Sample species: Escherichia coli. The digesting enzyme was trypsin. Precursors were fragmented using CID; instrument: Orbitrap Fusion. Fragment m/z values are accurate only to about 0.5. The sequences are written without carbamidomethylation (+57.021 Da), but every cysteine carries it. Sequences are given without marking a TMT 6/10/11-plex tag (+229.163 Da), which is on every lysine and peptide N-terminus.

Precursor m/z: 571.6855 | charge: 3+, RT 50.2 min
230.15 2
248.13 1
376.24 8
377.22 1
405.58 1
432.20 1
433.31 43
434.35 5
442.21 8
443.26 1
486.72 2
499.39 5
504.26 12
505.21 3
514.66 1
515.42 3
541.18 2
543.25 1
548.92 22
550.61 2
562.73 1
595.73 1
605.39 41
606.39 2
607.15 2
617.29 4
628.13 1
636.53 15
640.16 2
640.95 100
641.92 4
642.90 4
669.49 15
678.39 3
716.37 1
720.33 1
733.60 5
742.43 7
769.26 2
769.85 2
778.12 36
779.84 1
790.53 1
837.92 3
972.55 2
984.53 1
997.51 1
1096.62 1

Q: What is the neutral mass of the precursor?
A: The expression (m/z − 1.00728) × 3 evaluates to 1712.035 Da.

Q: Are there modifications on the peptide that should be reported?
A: Negative.

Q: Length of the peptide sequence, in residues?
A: Length: 12 residues.

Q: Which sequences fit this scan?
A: QEQTPLAVIAGK
Reliability: 99%

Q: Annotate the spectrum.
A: 640.95 = b10++ | 433.31 = y2+ | 605.39 = b9++ | 548.92 = b8++ | 669.49 = b11++ or y11-H2O++ | 504.26 = y3+ | 376.24 = y1+ | 434.35 = y2+ iso1 | 617.29 = y4+ | 505.21 = y3+ iso1 | 678.39 = y11++ | 377.22 = y1+ iso1

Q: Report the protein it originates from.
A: Aconitate hydratase A (acnA, P25516), residues 759 to 770.

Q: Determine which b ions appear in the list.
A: b8, b9 and b10.